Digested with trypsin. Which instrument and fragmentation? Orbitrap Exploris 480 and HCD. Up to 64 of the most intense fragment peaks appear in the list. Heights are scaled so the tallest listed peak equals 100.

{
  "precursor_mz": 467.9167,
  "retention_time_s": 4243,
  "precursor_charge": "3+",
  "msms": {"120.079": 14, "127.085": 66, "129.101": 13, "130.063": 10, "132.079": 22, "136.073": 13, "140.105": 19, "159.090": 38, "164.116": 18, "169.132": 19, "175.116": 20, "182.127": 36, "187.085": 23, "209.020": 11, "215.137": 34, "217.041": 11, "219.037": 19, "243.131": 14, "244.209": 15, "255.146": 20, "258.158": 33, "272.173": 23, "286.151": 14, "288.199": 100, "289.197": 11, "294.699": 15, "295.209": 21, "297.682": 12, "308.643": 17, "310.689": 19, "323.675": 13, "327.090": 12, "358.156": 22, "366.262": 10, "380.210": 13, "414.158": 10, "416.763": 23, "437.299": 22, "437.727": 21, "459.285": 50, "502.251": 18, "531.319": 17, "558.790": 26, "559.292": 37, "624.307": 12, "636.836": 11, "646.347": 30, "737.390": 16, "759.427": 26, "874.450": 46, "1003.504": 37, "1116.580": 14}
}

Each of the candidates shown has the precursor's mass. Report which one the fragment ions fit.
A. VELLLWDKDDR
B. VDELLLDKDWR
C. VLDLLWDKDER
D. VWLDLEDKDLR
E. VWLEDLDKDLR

Candidate E, VWLEDLDKDLR.

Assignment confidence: confident
Annotation:
imm(W)	159.090
y1	175.116
a2	258.158
b2	286.151
y2	288.199
y5++	323.675
internal LED	358.156
y6++	380.210
y7++	437.727
y8++	502.251
y4	531.319
y9++	558.790
y5	646.347
y6	759.427
y7	874.450
y8	1003.504
y9	1116.580